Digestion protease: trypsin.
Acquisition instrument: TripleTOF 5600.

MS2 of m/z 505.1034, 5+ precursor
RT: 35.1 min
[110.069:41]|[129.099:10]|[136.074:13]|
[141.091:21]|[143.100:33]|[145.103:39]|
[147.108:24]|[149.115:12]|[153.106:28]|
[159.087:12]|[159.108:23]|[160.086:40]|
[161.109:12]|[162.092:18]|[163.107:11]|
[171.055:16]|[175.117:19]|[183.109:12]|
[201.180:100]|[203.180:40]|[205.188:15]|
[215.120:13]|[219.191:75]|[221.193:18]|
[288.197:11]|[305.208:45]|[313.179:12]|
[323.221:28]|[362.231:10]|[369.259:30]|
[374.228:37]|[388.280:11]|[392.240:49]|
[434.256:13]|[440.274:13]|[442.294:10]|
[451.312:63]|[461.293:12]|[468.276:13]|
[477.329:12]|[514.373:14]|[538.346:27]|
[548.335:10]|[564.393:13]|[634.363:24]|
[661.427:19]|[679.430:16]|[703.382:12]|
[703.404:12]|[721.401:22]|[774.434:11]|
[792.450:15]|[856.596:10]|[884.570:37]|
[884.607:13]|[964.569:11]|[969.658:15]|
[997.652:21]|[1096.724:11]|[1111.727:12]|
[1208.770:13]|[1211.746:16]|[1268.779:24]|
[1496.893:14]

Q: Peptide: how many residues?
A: The peptide is 15 residues long.

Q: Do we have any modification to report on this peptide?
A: Yes, this peptide has an iTRAQ 8-plex tag on the N-terminus, an iTRAQ 8-plex tag on K1 and an iTRAQ 8-plex tag on K15.

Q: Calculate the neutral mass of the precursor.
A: 2520.481 Da, found by subtracting 1.00728 from the m/z and multiplying the difference by 5.

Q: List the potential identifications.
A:
1. [+304.2054]-K[+304.2054]FIVDGVEVSVTTSK[+304.2054]	confident, 99%

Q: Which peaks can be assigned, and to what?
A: 451.312 = y1 | 305.208 = whole tag | 884.570 = b2 | 369.259 = b1++ | 538.346 = y2 | 1268.779 = b6 | 997.652 = b3 | 1211.746 = b5 | 969.658 = a3 | 1496.893 = b8 | 1096.724 = b4 | 856.596 = a2

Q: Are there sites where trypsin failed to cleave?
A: The count is 1, after K1.

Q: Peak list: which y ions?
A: y1 and y2.

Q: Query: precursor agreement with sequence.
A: m/z calculated: 505.1059. Resulting error: -4.9 ppm.